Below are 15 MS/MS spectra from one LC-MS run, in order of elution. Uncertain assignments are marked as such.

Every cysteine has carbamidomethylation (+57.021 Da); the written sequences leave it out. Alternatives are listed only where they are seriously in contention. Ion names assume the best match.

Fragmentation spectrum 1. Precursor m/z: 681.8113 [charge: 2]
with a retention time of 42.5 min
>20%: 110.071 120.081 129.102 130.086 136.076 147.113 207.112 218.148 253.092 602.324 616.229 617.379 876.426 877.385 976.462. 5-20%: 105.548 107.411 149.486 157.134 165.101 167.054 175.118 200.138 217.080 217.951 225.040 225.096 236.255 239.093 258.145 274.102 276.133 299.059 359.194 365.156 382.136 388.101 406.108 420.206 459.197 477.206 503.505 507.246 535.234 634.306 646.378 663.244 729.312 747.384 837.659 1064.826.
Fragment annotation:
| m/z | ion |
|---|---|
| 147.113 | y1 |
| 218.148 | y2 |
| 420.206 | y4 |
| 535.234 | y5 |
| 634.306 | y6 |
| 747.384 | y7 |
| 876.426 | y8 |
| 507.246 | y9^2+ |
| 616.229 | b5 |
| 729.312 | b6 |
| 365.156 | b6^2+ |
| 129.102 | y1-H2O |
| 130.086 | y1-NH3 |
| 200.138 | y2-H2O |
| 207.112 | a2 |
| 274.102 | internal-SS(+27.99)A |
| 382.136 | internal-DHE |
| 110.071 | Imm-H |
| 136.076 | Imm-Y |
Rank 1: AYDHELVDSS(+27.99)AK
Estimated probability: 45%
Close rivals: AYDHELVDS(+27.99)SAK (confidence 40%)
Precursor neutral mass: 1361.608 Da

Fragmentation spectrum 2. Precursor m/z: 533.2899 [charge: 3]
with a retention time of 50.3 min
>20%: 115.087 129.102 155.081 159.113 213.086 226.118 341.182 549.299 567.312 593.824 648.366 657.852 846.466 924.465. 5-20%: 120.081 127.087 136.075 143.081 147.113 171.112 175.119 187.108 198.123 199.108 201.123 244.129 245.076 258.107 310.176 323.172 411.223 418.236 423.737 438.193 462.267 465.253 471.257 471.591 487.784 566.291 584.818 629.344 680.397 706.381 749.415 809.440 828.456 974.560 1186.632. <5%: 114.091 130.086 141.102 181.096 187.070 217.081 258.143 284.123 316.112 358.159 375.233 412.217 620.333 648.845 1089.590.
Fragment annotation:
| m/z | ion |
|---|---|
| 175.119 | y1 |
| 375.233 | y3 |
| 462.267 | y4 |
| 549.299 | y5 |
| 648.366 | y6 |
| 749.415 | y7 |
| 846.466 | y8 |
| 423.737 | y8^2+ |
| 974.560 | y9 |
| 487.784 | y9^2+ |
| 1089.590 | y10 |
| 1186.632 | y11 |
| 593.824 | y11^2+ |
| 629.344 | y12^2+ |
| 657.852 | y13^2+ |
| 706.381 | y14^2+ |
| 471.257 | y14^3+ |
| 187.108 | b2 |
| 341.182 | b4 |
| 412.217 | b5 |
| 828.456 | y8-H2O |
| 584.818 | y11-H2O^2+ |
| 620.333 | y12-H2O^2+ |
| 648.845 | y13-H2O^2+ |
| 323.172 | b4-H2O |
| 159.113 | a2 |
| 127.087 | internal-PG-CO |
| 155.081 | internal-PG |
| 171.112 | internal-PT-CO |
| 181.096 | internal-PT-H2O |
| 199.108 | internal-PT |
| 201.123 | internal-TV |
| 213.086 | internal-PD |
| 226.118 | internal-PGA |
| 244.129 | internal-DK |
| 284.123 | internal-APD |
| 566.291 | internal-PGAPDK |
| 471.591 | y14^3+ isotope |
Rank 1: SVPGAPDKPTVSSVTR
Estimated probability: 99%
PTMs: none; Precursor error: +0.5 ppm; Explained intensity: 71%; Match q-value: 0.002; Precursor neutral mass: 1596.848 Da; Specificity: one end was not made by the enzyme

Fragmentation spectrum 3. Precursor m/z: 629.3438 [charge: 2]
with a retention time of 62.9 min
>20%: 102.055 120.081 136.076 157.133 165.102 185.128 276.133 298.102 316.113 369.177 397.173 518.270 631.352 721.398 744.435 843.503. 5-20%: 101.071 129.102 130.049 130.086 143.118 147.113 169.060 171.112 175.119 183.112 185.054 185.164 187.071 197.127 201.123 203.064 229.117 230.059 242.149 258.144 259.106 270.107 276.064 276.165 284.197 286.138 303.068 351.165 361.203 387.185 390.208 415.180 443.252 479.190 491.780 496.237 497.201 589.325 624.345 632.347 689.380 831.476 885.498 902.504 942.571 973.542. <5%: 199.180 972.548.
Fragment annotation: none made
Rank 1: no peptide assigned
Precursor neutral mass: 1256.673 Da

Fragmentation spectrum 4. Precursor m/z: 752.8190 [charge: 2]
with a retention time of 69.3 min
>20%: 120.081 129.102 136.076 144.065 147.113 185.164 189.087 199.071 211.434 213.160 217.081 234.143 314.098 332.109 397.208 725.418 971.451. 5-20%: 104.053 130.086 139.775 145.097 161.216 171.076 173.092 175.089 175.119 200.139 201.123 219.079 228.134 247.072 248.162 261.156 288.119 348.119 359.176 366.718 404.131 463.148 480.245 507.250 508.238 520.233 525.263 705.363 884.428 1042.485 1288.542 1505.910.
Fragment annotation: none made
Rank 1: unknown
Precursor neutral mass: 1503.623 Da

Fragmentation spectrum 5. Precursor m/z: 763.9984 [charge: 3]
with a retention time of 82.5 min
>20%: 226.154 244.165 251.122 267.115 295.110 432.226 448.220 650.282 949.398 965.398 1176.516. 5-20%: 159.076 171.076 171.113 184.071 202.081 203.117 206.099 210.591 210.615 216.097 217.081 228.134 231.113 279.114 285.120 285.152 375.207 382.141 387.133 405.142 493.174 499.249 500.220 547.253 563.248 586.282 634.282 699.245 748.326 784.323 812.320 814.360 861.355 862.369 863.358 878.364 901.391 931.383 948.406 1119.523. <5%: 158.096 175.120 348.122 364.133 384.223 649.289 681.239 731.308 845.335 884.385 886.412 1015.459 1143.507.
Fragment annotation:
| m/z | ion |
|---|---|
| 244.165 | y2 |
| 375.207 | y3 |
| 432.226 | y4 |
| 547.253 | y5 |
| 634.282 | y6 |
| 748.326 | y7 |
| 862.369 | y8 |
| 949.398 | y9 |
| 1176.516 | y12 |
| 295.110 | b2 |
| 382.141 | b3 |
| 699.245 | b6 |
| 812.320 | b7 |
| 226.154 | y2-H2O |
| 731.308 | y7-NH3 |
| 845.335 | y8-NH3 |
| 931.383 | y9-H2O |
| 231.113 | b2-CH4SO |
| 364.133 | b3-H2O |
| 493.174 | b4-H2O |
| 681.239 | b6-H2O |
| 267.115 | a2 |
| 159.076 | internal-TG |
| 171.113 | internal-GL |
| 184.071 | internal-NS-H2O |
| 202.081 | internal-NS |
| 216.097 | internal-TGG |
| 217.081 | internal-SE |
| 228.134 | internal-LN |
| 285.152 | internal-GLN |
| 348.122 | internal-SEM |
| 405.142 | internal-SEMG |
Rank 1: M(+15.99)FSEMGLNSTGGLSNNSN(+0.98)GMPK
Estimated probability: 99%
PTMs: oxidation on M1 and deamidation on N18; Precursor error: +1.0 ppm; Explained intensity: 58%; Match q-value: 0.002; Precursor neutral mass: 2288.973 Da

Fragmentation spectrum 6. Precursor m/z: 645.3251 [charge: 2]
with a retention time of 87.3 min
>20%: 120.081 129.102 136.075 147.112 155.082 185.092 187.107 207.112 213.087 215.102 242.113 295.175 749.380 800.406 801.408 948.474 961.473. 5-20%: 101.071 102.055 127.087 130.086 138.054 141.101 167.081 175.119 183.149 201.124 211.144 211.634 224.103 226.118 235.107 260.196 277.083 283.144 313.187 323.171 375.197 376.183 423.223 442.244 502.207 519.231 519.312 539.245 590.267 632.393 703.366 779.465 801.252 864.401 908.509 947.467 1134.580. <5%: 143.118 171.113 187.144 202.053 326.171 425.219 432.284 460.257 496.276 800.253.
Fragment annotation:
| m/z | ion |
|---|---|
| 147.112 | y1 |
| 376.183 | y3 |
| 539.245 | y4 |
| 749.380 | y6 |
| 375.197 | y6^2+ |
| 864.401 | y7 |
| 961.473 | y8 |
| 215.102 | b2 |
| 129.102 | y1-H2O |
| 130.086 | y1-NH3 |
| 187.107 | a2 |
| 326.171 | internal-LPD |
| 423.223 | internal-LPDP |
| 136.075 | Imm-Y |
Rank 1: DVLPDPIYNDK at M+1
Estimated probability: 99%
PTMs: none; Explained intensity: 38%; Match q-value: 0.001; Precursor neutral mass: 1288.636 Da (M+1 peak)

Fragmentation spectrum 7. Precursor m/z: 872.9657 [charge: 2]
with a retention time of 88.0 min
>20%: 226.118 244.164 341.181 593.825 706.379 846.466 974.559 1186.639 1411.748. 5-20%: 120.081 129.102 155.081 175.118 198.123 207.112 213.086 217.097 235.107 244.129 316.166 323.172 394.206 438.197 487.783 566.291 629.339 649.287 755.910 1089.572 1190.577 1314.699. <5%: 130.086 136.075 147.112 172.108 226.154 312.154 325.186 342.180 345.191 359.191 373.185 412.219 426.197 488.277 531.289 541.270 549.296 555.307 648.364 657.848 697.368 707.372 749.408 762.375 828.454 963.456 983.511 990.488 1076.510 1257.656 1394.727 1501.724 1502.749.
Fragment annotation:
| m/z | ion |
|---|---|
| 175.118 | y1 |
| 549.296 | y5 |
| 648.364 | y6 |
| 749.408 | y7 |
| 846.466 | y8 |
| 974.559 | y9 |
| 487.783 | y9^2+ |
| 1089.572 | y10 |
| 1186.639 | y11 |
| 593.825 | y11^2+ |
| 629.339 | y12^2+ |
| 1314.699 | y13 |
| 657.848 | y13^2+ |
| 1411.748 | y14 |
| 706.379 | y14^2+ |
| 755.910 | y15^2+ |
| 235.107 | b2 |
| 531.289 | y5-H2O |
| 828.454 | y8-H2O |
| 1394.727 | y14-NH3 |
| 697.368 | y14-H2O^2+ |
| 217.097 | b2-H2O |
| 316.166 | b3-H2O |
| 541.270 | b6-H2O |
| 207.112 | a2 |
| 155.081 | internal-PG |
| 213.086 | internal-PD |
| 226.118 | internal-PGA |
| 226.154 | internal-KP |
| 244.129 | internal-DK |
| 323.172 | internal-PGAP |
| 325.186 | internal-VPGA |
| 341.181 | internal-PDK |
| 412.219 | internal-APDK |
| 438.197 | internal-PGAPD |
| 566.291 | internal-PGAPDK |
| 120.081 | Imm-F |
Rank 1: FSVPGAPDKPTVSSVTR
Estimated probability: 99%
PTMs: none; Precursor error: +0.7 ppm; Explained intensity: 84%; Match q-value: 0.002; Precursor neutral mass: 1743.917 Da; Specificity: one end was not made by the enzyme

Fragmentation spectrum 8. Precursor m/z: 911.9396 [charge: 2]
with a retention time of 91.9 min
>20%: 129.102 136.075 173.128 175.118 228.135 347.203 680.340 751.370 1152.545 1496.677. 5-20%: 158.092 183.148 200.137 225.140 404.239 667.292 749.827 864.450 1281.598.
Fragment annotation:
| m/z | ion |
|---|---|
| 175.118 | y1 |
| 347.203 | y3 |
| 751.370 | y7 |
| 864.450 | y8 |
| 1152.545 | y10 |
| 1281.598 | y11 |
| 1496.677 | y13 |
| 228.135 | b2 |
| 158.092 | y1-NH3 |
| 200.137 | a2 |
Rank 1: INVNTECQLS(+27.99)FAAATR
Estimated probability: 75%
Close rivals: INVNTECQLSFAAAT(+27.99)R (confidence 10%); other (confidence 15%)
Precursor neutral mass: 1821.865 Da

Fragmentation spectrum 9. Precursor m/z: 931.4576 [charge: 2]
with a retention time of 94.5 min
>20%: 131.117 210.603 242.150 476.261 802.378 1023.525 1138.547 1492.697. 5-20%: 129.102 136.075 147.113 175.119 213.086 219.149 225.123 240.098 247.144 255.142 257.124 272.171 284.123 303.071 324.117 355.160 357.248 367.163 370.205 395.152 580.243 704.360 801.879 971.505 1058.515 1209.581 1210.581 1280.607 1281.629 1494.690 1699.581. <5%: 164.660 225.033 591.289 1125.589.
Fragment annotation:
| m/z | ion |
|---|---|
| 175.119 | y1 |
| 272.171 | y2 |
| 476.261 | y4 |
| 591.289 | y5 |
| 704.360 | y6 |
| 1023.525 | y9 |
| 1138.547 | y10 |
| 1209.581 | y11 |
| 1280.607 | y12 |
| 1492.697 | y14 |
| 242.150 | b2 |
| 370.205 | b3 |
| 255.142 | y2-NH3 |
| 801.879 | y15-H2O^2+ |
| 802.378 | y15-NH3^2+ |
| 225.123 | b2-NH3 |
| 213.086 | internal-PD |
| 257.124 | internal-QQ |
| 284.123 | internal-PDA |
| 355.160 | internal-PDAA |
| 136.075 | Imm-Y |
| 1210.581 | y11 isotope |
Rank 1: IQQPDAAN(+0.98)GYVLDGFPR
Estimated probability: 99%
PTMs: deamidation on N8; Precursor error: +0.0 ppm; Explained intensity: 74%; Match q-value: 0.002; Precursor neutral mass: 1860.901 Da

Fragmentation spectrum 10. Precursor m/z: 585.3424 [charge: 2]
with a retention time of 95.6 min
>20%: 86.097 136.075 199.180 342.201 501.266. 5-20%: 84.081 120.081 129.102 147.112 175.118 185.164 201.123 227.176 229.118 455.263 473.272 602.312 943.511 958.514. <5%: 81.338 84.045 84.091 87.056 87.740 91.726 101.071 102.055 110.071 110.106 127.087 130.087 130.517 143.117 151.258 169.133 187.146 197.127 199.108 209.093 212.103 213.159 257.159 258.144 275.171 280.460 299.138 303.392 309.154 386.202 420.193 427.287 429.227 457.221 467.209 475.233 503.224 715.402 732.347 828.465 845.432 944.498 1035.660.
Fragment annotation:
| m/z | ion |
|---|---|
| 147.112 | y1 |
| 275.171 | y2 |
| 473.272 | y4 |
| 602.312 | y5 |
| 715.402 | y6 |
| 943.511 | y8 |
| 227.176 | b2 |
| 342.201 | b3 |
| 129.102 | y1-H2O |
| 130.087 | y1-NH3 |
| 257.159 | y2-H2O |
| 258.144 | y2-NH3 |
| 455.263 | y4-H2O |
| 199.180 | a2 |
| 199.108 | internal-PT |
| 201.123 | internal-ID-CO |
| 229.118 | internal-ID |
| 84.045 | Imm-Q-NH3 |
| 84.081 | Imm-K-NH3 |
| 86.097 | Imm-L/I |
| 101.071 | Imm-Q |
Rank 1: LIDILT(+27.99)PTQK
Estimated probability: 45%
Close rivals: LIDILTPT(+27.99)QK (confidence 45%)
Precursor neutral mass: 1168.670 Da

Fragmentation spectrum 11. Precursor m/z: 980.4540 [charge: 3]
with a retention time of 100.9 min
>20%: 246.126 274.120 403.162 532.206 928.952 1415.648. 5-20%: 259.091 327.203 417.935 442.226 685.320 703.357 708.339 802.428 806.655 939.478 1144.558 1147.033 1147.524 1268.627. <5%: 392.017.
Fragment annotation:
| m/z | ion |
|---|---|
| 703.357 | y6 |
| 802.428 | y7 |
| 939.478 | y8 |
| 1415.648 | y12 |
| 708.339 | y12^2+ |
| 928.952 | y16^2+ |
| 1147.033 | y20^2+ |
| 274.120 | b2 |
| 403.162 | b3 |
| 532.206 | b4 |
| 246.126 | a2 |
| 259.091 | internal-EE |
| 327.203 | internal-PTK |
| 442.226 | internal-DPTK |
Rank 1: CIEEIGTYDPTKDPSEYHVNEELAK at M+2
Estimated probability: 90%
PTMs: only the fixed ones; Explained intensity: 85%; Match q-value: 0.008; Precursor neutral mass: 2938.340 Da (M+2 peak)

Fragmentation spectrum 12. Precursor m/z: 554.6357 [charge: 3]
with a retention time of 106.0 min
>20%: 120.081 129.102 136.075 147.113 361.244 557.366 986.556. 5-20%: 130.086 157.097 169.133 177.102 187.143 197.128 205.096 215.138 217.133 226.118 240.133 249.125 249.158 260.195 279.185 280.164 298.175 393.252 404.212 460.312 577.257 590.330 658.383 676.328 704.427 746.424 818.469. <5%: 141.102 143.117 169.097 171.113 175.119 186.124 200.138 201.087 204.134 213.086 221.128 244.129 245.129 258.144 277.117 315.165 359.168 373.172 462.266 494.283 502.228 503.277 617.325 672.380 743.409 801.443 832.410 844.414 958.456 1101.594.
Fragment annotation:
| m/z | ion |
|---|---|
| 147.113 | y1 |
| 590.330 | y6 |
| 672.380 | b6 |
| 743.409 | b7 |
| 129.102 | y1-H2O |
| 130.086 | y1-NH3 |
| 200.138 | y2-H2O |
| 169.133 | b3-H2O^2+ |
| 226.118 | internal-PAG |
| 120.081 | Imm-F |
Rank 1: KILADMAVNDPAGFAK at M+1
Estimated probability: 40%
Close rivals: other (confidence 60%)
Precursor neutral mass: 1660.885 Da (M+1 peak)

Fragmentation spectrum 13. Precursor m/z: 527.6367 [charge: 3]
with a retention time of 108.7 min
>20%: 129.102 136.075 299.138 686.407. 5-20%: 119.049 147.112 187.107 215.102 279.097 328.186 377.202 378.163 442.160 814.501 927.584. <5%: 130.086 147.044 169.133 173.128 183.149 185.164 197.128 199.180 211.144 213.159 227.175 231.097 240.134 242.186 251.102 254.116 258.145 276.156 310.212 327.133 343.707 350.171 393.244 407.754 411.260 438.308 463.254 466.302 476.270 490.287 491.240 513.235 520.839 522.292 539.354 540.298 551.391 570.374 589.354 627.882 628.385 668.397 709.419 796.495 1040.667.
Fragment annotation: none made
Rank 1: no reliable match
Precursor neutral mass: 1579.888 Da

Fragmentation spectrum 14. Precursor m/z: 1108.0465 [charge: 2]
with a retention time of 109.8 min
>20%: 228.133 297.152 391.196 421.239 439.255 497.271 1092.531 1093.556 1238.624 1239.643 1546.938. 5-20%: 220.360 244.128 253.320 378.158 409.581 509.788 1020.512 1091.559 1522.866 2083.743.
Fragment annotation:
| m/z | ion |
|---|---|
| 1020.512 | y9 |
| 1091.559 | y10 |
| 1238.624 | y11 |
| 228.133 | b2 |
| 391.196 | b3 |
Rank 1: LNYVDEEIFATDDTVDKVK at M+1
Estimated probability: 90%
PTMs: none; Explained intensity: 39%; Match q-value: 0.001; Precursor neutral mass: 2214.078 Da (M+1 peak)

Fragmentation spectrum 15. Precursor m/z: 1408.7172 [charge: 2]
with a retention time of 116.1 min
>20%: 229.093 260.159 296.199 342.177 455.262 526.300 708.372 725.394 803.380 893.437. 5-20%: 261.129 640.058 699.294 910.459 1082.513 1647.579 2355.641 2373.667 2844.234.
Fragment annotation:
| m/z | ion |
|---|---|
| 260.159 | y2 |
| 229.093 | b2 |
| 342.177 | b3 |
| 455.262 | b4 |
| 526.300 | b5 |
| 725.394 | b7 |
| 708.372 | b7-NH3 |
| 893.437 | b9-NH3 |
| 261.129 | internal-M(+15.99)L |
Rank 1: NNILAQAGQSM(+15.99)LAQAN(+0.98)QSTQGVLSLLQ at M+1
Estimated probability: 50%
Close rivals: NNILAQAGQSM(+15.99)LAQ(+0.98)ANQSTQGVLSLLQ at M+1 (confidence 15%); NNILAQAGQSM(+15.99)LAQANQSTQ(+0.98)GVLSLLQ at M+1 (confidence 10%); NNILAQAGQSM(+15.99)LAQANQ(+0.98)STQGVLSLLQ at M+1 (confidence 10%); other (confidence 15%)
Precursor neutral mass: 2815.420 Da (M+1 peak)

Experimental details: Sample details: organism: human gut metagenome; material: feces; clinical group: idiopathic REM sleep behaviour disorder. Peptides were generated by digestion with trypsin. Mass spectrometer: Q Exactive HF.